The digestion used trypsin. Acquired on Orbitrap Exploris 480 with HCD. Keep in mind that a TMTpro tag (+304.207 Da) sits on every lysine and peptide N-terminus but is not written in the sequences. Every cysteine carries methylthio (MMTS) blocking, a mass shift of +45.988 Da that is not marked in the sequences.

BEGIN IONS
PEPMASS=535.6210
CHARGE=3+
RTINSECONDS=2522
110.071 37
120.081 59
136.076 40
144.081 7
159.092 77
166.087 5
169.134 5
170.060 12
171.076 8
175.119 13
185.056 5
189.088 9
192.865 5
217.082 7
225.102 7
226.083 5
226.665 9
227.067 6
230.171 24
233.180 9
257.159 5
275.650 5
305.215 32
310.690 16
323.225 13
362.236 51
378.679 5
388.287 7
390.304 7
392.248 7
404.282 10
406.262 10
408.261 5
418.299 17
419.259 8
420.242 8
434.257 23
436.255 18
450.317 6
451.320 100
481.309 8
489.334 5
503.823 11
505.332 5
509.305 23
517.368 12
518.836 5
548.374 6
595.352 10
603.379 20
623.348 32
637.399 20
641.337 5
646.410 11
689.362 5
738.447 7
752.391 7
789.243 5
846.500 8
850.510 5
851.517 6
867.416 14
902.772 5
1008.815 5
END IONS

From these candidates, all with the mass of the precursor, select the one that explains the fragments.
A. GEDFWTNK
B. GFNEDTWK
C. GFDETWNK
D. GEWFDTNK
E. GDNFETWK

Best fit: B

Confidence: confident
Annotation:
451.320  y1
159.092  Imm-W
120.081  Imm-F
362.236  b1
305.215  tag ion
623.348  b3
509.305  b2
637.399  y2
310.690  y2-NH3^2+
867.416  b5
595.352  a3
189.088  internal DT-CO
481.309  a2
217.082  internal DT
752.391  b4
738.447  y3